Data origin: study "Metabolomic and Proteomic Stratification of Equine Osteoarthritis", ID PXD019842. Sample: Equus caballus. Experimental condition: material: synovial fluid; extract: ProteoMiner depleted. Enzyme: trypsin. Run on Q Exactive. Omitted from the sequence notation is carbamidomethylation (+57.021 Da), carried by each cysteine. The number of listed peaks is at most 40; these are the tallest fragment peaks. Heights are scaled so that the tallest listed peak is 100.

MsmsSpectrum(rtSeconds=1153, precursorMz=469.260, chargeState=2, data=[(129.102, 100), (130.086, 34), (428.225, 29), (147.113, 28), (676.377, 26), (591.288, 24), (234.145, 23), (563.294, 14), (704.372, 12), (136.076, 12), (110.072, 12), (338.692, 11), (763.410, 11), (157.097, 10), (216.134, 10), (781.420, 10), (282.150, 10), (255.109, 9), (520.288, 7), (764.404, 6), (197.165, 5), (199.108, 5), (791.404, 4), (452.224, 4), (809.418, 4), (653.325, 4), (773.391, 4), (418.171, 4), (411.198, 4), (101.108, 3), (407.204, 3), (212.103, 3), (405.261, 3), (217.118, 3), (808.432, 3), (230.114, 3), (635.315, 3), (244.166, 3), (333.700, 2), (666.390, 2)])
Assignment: GVDRYISK
Reliability: 0.99
Monoisotopic mass: 936.5029 Da
Explained intensity: 80%
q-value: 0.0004
Residues the ladder does not order: G1-V2
Peaks accounted for:
m/z 101.108: imm. K
m/z 129.102: a2+
m/z 130.086: y1-NH3+
m/z 136.076: imm. Y
m/z 147.113: y1+
m/z 157.097: b2+
m/z 216.134: y2-H2O+
m/z 217.118: y2-NH3+
m/z 234.145: y2+
m/z 333.700: y5++
m/z 411.198: b4-NH3+
m/z 428.225: b4+
m/z 520.288: internal RYIS
m/z 563.294: a5+
m/z 591.288: b5+
m/z 666.390: y5+
m/z 676.377: a6+
m/z 704.372: b6+
m/z 763.410: y6-H2O+
m/z 773.391: b7-H2O+
m/z 781.420: y6+
m/z 791.404: b7+